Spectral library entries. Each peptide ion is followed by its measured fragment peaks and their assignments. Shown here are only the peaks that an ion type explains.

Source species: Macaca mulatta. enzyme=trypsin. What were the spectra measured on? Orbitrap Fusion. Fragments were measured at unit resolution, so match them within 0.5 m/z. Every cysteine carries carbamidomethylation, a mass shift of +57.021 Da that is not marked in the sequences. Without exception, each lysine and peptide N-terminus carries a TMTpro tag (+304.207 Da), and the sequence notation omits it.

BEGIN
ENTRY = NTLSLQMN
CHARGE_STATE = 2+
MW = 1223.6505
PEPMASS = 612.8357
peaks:
264.1|18 y2
392.1|25 y3
505.2|11 y4
575.3|7 y5-NH3
592.3|31 y5
603.8|28 precursor-H2O 2+
633.4|41 b3
720.4|25 b4
806.4|6 y7
833.5|53 b5
834.5|14 b5 iso1
961.5|100 b6
962.6|19 b6 iso1
1092.6|8 b7
END
Confidence: 0.99

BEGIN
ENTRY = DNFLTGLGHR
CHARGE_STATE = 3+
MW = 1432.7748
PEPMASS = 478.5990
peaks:
320.8|16 y6 2+
369.2|27 y3
370.2|5 y3 iso1
377.2|5 y7 2+
397.8|9 b4 2+
439.3|7 b5-H2O 2+
448.3|23 b5 2+
465.3|8 y4-NH3
467.8|22 b6-H2O 2+
472.8|100 precursor-H2O 3+
482.3|4 y4
533.3|4 b7 2+
534.3|24 b2
535.3|6 b2 iso1
539.3|52 y5
540.3|18 y5 iso1
630.4|5 b9 2+
640.4|78 y6
641.4|28 y6 iso1
681.4|73 b3
682.3|25 b3 iso1
753.5|8 y7
794.5|25 b4
795.5|9 b4 iso1
952.5|7 b6
END
Confidence: 0.99